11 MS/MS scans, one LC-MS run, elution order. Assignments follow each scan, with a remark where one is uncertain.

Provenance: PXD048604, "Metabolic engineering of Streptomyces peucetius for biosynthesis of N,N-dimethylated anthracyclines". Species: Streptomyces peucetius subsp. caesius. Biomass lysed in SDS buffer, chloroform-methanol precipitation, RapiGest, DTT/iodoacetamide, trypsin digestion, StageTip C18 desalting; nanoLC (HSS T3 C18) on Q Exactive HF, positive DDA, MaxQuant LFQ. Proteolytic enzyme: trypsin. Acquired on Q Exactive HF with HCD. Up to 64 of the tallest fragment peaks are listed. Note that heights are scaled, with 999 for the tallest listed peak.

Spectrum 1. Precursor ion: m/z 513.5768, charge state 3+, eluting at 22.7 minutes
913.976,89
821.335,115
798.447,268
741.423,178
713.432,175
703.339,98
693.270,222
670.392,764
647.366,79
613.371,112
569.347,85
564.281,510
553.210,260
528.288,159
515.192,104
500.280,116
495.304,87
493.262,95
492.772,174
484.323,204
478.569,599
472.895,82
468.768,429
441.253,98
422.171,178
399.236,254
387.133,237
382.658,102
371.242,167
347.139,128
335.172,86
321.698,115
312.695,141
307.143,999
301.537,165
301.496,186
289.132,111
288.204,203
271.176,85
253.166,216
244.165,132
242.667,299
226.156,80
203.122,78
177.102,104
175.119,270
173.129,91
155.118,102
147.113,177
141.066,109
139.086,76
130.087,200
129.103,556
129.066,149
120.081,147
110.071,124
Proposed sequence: unknown

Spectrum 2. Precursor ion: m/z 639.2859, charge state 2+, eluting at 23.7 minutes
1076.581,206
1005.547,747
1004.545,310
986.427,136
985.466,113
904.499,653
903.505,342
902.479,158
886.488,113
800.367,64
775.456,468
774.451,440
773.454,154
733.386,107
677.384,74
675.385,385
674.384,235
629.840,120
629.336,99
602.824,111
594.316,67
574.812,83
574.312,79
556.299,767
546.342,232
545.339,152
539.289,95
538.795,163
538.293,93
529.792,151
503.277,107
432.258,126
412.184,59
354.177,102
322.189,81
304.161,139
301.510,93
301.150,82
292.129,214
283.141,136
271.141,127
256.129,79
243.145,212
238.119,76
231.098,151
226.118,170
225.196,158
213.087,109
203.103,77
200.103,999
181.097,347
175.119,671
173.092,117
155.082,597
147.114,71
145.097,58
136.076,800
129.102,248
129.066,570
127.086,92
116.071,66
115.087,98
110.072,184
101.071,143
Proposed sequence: YQAN[+0.9840]EDPHFR 85%
Modified residues: deamidation on N4
Theoretical neutral mass: 1276.5473 Da
Precursor mass error: +7.8 ppm
Backbone bonds with an ion: 5 of 9
Protein match: Superoxide dismutase, Ni (sodN, A0ABY6IBF2)
Fragment assignments:
136.076,immonium Y
556.299,y4
175.119,y1
292.129,b2
110.072,immonium H
101.071,immonium Q
986.427,y8
322.189,y2
800.367,y6

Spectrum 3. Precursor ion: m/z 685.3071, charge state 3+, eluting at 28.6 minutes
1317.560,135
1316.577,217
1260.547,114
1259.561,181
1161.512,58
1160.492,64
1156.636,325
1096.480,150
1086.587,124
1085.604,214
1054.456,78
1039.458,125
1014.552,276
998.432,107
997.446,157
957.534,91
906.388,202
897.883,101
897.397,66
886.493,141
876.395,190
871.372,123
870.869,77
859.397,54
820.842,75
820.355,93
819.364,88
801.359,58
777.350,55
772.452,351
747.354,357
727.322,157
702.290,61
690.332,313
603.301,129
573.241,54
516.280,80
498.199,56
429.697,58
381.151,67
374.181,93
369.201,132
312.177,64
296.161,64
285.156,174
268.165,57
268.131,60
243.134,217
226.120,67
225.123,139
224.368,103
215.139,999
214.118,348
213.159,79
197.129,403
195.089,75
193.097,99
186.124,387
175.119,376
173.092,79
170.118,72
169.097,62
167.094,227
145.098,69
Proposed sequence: ELATGEHGYGYEGSSFH[+57.0215]R 70%
Fragment assignments:
215.139,a2
175.119,y1
747.354,y6
690.332,y5
167.094,int. HG-28
243.134,b2
1316.577,y11
906.388,y16^2+
876.395,y7
1259.561,y10
727.322,y12^2+
997.446,b10-18
1096.480,y9
225.123,b2-18
369.201,y2
603.301,y4
1039.458,y8
871.372,y15^2+ isotope
897.883,y16-17^2+
820.355,y14^2+
374.181,y6^2+
173.092,int. AT
870.869,y15^2+
195.089,int. HG
145.098,int. AT-28
381.151,int. GEHG
897.397,y16-18^2+
296.161,b3-18
1160.492,b11-18
429.697,y7-18^2+
777.350,b8-18

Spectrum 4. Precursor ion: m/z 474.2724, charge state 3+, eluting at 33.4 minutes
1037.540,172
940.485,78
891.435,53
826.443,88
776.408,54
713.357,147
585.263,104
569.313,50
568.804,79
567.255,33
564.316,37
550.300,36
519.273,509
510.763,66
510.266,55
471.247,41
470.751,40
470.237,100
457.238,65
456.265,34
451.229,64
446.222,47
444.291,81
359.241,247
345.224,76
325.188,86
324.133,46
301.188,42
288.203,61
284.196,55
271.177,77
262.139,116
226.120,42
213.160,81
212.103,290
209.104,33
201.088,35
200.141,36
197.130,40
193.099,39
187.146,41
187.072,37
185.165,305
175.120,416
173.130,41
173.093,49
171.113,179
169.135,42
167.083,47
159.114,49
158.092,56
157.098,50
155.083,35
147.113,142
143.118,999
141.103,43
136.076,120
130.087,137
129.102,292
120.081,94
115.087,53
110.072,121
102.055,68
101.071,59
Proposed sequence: GLIVPNIKDAHDK selected as M+1 99%
Modified residues: none
Theoretical neutral mass: 1418.7882 Da
Backbone bonds with an ion: 10 of 12
Protein match: Dihydrolipoamide acetyltransferase component of pyruvate dehydrogenase complex (OGH68_18975, A0ABY6I8K5)
Fragment assignments:
143.118,a2
519.273,y9^2+
185.165,int. IV-28
129.102,y1-18
212.103,int. PN
171.113,b2
1037.540,y9
713.357,y6
147.113,y1
130.087,y1-17
110.072,immonium H
262.139,y2
585.263,y5
470.237,y4
826.443,y7
325.188,int. PNI
213.160,int. IV
568.804,y10^2+
940.485,y8
510.763,y9-17^2+
284.196,b3
510.266,y9-18^2+
324.133,int. DAH
169.135,int. VP-28
470.751,y8^2+
197.130,int. VP
187.072,int. DA
567.255,y5-18
209.104,int. AH

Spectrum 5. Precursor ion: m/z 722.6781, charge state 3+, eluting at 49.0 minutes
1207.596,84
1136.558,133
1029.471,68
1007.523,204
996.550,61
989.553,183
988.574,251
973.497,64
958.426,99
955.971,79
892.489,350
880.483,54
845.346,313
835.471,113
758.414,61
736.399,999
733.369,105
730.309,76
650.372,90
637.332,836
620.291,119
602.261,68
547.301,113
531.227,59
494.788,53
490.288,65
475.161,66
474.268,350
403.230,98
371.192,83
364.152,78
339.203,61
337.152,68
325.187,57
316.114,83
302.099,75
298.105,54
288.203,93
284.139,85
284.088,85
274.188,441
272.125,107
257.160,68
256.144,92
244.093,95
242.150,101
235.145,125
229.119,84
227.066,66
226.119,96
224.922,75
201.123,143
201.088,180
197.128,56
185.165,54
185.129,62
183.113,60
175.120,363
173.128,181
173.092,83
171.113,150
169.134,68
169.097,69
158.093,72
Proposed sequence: VAAEC[+57.0215]AQDLAEDGVVYAEVR selected as M+1 99%
Modified residues: carbamidomethylation on C5
Theoretical neutral mass: 2164.0106 Da
Backbone bonds with an ion: 17 of 19
Protein match: Adenosine deaminase (add, A0ABY6IAL5)
Fragment assignments:
736.399,y6
637.332,y5
274.188,y2
175.120,y1
892.489,y8
474.268,y4
845.346,b8
1007.523,y9
201.088,int. AE
171.113,b2
201.123,int. DL-28
1136.558,y10
835.471,y7
272.125,int. AAE
242.150,b3
958.426,b9
403.230,y3
244.093,int. QD
284.088,int. EDG-18
229.119,int. DL
1207.596,y11
371.192,b4
316.114,int. AED
173.092,int. AE-28
364.152,int. YAE
302.099,int. EDG
158.093,y1-17
1029.471,b10
602.261,b6
257.160,y2-17
475.161,int. C[+57.0215]AQD
185.129,int. LA
531.227,b5
298.105,int. AED-18

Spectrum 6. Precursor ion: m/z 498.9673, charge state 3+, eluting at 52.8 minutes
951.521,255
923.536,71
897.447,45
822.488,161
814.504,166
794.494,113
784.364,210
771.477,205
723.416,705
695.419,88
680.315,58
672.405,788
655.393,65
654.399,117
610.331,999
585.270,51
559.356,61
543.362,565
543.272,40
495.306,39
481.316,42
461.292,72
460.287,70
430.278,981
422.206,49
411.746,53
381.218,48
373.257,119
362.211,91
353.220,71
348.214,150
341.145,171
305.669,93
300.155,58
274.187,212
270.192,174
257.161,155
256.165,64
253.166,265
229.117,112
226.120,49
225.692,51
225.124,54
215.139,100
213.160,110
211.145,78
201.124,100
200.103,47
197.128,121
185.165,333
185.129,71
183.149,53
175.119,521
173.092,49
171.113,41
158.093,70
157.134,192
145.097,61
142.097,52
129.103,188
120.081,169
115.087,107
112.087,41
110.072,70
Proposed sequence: LRPQDLVELGVVR selected as M+1 99%
Modified residues: none
Theoretical neutral mass: 1492.8726 Da
Backbone bonds with an ion: 10 of 12
Protein match: Acetyl-coenzyme A carboxylase carboxyl transferase subunits beta/alpha (OGH68_10985, A0ABY6I7Z0)
Fragment assignments:
610.331,b5
430.278,y4
672.405,y6
723.416,b6
543.362,y5
175.119,y1
185.165,int. LV-28
253.166,b2-17
951.521,b8
274.187,y2
771.477,y7
270.192,b2
341.145,int. PQD
822.488,b7
257.161,y2-17
373.257,y3
654.399,y6-18
794.494,a7
229.117,int. DL
213.160,int. LV
201.124,int. DL-28
305.669,b5^2+
362.211,b6^2+
695.419,a6
923.536,a8
158.093,y1-17
256.165,int. GVV
300.155,int. ELG
411.746,b7^2+
226.120,int. PQ
171.113,int. LG
112.087,immonium R-17
495.306,b4

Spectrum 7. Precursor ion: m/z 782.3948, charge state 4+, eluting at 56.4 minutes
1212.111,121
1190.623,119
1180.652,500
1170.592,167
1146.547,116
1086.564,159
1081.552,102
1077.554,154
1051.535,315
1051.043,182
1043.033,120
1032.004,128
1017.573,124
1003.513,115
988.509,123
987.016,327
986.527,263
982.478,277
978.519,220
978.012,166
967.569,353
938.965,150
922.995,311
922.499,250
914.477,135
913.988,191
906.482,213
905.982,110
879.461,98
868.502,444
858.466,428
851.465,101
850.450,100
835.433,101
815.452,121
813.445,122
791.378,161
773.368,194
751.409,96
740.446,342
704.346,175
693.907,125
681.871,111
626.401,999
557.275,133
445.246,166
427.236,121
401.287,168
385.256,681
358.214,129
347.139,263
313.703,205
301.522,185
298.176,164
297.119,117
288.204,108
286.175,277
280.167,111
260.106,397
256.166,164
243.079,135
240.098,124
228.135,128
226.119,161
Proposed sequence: MQSPLFSYAEQQSQDRYVVQNPQLLR selected as M+1 99%
Modified residues: none
Theoretical neutral mass: 3124.5400 Da
Backbone bonds with an ion: 16 of 25
Protein match: AIM24 family protein (OGH68_24300, A0ABY6IEC9)
Fragment assignments:
626.401,y5
868.502,y7
858.466,y14^2+
260.106,b2
967.569,y8
740.446,y6
922.995,y15^2+ isotope
986.527,y16^2+
347.139,b3
922.499,y15^2+
978.519,y16-17^2+ isotope
313.703,y5^2+
773.368,b7-18
913.988,y15-17^2+
1051.043,y17^2+
704.346,b6
401.287,y3
445.246,int. SPLF
978.012,y16-17^2+
298.176,int. SPL
226.119,int. PQ
791.378,b7
1086.564,y18^2+
1077.554,y18-18^2+
243.079,b2-17
557.275,b5
358.214,int. PLF
228.135,int. VQ
280.167,int. SPL-18
288.204,y2
851.465,y7-17

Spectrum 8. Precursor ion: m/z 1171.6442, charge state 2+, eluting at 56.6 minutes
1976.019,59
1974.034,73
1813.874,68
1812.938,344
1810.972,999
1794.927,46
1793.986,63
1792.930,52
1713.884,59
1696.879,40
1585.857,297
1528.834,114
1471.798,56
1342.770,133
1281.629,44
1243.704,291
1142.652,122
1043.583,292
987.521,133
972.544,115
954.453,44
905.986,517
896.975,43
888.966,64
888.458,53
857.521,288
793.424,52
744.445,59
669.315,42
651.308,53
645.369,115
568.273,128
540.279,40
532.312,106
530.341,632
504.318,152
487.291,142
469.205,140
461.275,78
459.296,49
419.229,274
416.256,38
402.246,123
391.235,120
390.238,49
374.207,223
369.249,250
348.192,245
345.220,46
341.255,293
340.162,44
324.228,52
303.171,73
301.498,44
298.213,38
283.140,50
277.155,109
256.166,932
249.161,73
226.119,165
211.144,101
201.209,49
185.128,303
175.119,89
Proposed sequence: no peptide assigned

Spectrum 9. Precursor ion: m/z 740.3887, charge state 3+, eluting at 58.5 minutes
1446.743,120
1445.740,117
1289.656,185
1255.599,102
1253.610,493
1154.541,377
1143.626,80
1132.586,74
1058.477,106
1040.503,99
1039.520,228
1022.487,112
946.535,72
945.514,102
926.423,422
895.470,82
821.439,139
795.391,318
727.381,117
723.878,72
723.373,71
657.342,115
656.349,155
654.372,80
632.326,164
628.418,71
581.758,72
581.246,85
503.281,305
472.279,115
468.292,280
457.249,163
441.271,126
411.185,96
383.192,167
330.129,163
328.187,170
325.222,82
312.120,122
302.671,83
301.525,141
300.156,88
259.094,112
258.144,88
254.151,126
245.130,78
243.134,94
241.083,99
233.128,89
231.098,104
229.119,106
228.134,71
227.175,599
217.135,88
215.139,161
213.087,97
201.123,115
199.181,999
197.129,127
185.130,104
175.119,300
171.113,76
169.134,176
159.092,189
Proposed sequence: EEAVFPVGVSAADKYWPPVR selected as M+2 90%
Modified residues: none
Theoretical neutral mass: 2216.1266 Da
Backbone bonds with an ion: 9 of 19
Fragment assignments:
175.119,y1
468.292,y4
159.092,immonium W
1289.656,y11
330.129,b3
821.439,y15^2+
254.151,int. PVG
312.120,b3-18
1446.743,y13 isotope
1445.740,y13
259.094,b2
231.098,a2
945.514,y7
241.083,b2-18
411.185,b4-18
258.144,int. VSA
300.156,int. EAV
654.372,y5
723.878,y13^2+ isotope
723.373,y13^2+

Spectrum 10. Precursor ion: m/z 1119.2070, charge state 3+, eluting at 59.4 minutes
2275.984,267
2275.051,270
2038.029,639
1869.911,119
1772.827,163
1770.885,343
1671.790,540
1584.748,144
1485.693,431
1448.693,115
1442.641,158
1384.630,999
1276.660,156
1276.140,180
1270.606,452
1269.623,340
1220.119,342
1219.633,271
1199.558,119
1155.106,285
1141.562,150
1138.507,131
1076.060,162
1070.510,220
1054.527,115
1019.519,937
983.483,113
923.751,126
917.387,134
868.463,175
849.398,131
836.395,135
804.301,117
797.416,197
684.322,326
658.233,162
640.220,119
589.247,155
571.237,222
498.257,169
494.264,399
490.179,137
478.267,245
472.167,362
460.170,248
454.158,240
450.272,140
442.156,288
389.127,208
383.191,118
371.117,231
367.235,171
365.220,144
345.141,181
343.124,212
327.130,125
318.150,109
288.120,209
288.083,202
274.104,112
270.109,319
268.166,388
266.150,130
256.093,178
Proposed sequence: DGDTASEQLEASLPAVVSVTDQSGEARYPSFK selected as M+1 99%
Modified residues: none
Theoretical neutral mass: 3353.5899 Da
Backbone bonds with an ion: 19 of 31
Protein match: Electron transfer flavoprotein subunit beta (OGH68_04230, A0ABY6I383)
Fragment assignments:
1384.630,y12
1019.519,y19^2+
2038.029,y19
1671.790,y15
1485.693,b15
268.166,int. PAV
1770.885,y16
1269.623,y11
684.322,y12-17^2+
270.109,int. DTA-18
442.156,b5-18
1155.106,y22^2+
1219.633,y23^2+
460.170,b5
478.267,y4
371.117,b4-18
288.120,int. DTA
389.127,b4
288.083,b3
797.416,y6
345.141,int. SEQ
1276.140,y24^2+
256.093,int. GDT-18
868.463,y7
367.235,int. PAVV
658.233,b7-18
1076.060,y20^2+
1141.562,y10
1584.748,b16
836.395,y15^2+
917.387,b9
327.130,int. SEQ-18
1869.911,b19
804.301,b8
1054.527,y9
274.104,int. GDT

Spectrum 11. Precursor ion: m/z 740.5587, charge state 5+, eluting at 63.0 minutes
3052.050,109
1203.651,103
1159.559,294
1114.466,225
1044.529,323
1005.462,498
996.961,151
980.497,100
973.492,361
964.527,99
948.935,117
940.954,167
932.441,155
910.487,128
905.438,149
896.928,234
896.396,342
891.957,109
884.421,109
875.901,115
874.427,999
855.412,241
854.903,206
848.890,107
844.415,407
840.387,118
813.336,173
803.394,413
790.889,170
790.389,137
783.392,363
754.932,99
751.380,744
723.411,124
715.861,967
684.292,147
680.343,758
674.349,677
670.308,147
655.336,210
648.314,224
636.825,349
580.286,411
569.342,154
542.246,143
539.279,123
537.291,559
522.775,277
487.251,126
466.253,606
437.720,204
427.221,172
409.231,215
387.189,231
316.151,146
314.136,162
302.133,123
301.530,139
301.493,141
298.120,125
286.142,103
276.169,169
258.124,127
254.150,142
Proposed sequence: LPSELDQLPDRDAEETAEWAASLDAVAEHAGPHR selected as M+2 98%
Modified residues: none
Theoretical neutral mass: 3695.7452 Da
Backbone bonds with an ion: 21 of 33
Protein match: Pyruvate dehydrogenase E1 component (aceE, A0ABY6I4F2)
Fragment assignments:
874.427,y8
715.861,y14^2+
680.343,y13^2+
751.380,y15^2+
674.349,y6
466.253,y4
537.291,y5
1005.462,b18^2+
803.394,y7
580.286,y11^2+
844.415,y16^2+
783.392,b7
973.492,y9
636.825,y12^2+
1044.529,y10
1159.559,y11
522.775,y10^2+
855.412,b15^2+ isotope
896.928,b16-17^2+
387.189,y11^3+
409.231,y3
655.336,b6
854.903,b15^2+
437.720,y8^2+
427.221,b4
790.889,b14^2+ isotope
940.954,b17^2+
314.136,int. PSE
932.441,b17-17^2+
996.961,b18-17^2+
905.438,b16^2+
670.308,int. PSELDQ
684.292,int. PDRDAE
316.151,int. SLD
542.246,int. PSELD
790.389,b14^2+
258.124,int. WA
487.251,y9^2+
302.133,int. ETA
286.142,int. DAV